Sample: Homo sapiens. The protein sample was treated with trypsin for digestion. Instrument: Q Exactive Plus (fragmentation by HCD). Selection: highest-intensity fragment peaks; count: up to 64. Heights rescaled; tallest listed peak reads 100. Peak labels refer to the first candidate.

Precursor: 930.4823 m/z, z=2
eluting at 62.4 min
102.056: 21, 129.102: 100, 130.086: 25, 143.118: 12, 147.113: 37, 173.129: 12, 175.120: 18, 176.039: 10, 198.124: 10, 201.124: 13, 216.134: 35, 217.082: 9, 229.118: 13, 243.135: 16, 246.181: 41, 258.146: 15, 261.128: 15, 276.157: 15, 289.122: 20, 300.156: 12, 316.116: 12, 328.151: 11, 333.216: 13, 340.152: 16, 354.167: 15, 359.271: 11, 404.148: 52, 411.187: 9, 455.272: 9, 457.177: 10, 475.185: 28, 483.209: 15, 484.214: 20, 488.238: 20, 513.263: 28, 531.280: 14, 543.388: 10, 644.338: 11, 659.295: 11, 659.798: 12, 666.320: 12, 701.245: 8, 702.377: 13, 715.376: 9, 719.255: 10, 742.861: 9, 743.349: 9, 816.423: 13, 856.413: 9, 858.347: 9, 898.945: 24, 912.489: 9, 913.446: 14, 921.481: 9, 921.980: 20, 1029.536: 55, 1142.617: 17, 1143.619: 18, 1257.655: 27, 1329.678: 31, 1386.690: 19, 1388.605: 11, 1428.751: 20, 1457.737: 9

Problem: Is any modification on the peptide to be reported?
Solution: No modifications to list.

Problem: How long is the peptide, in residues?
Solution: A total of 17 residues.

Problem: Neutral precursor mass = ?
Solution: Result 1858.950 Da; calc: (m/z − 1.00728) × 2.

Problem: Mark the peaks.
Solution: 147.113 y1 +K; 246.181 y2 +V; 359.271 y3 +I; 543.388 y5 +AL; 1143.619 y10; 1329.678 y12 +DA; 1428.751 y13 +V; 217.082 b2 +ES; 531.280 b5 +SKV; 659.295 b12^2+; 1388.605 b13 +A; 129.102 y1-H2O; 130.086 y1-NH3; 513.263 b5-H2O; 102.056 a1; 921.481 p-H2O^2+; 921.980 p-NH3^2+; 300.156 VEA internal; 659.798 b12^2+ iso1

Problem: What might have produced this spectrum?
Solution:
* ESSKVDANEEVEALIVK: 0.99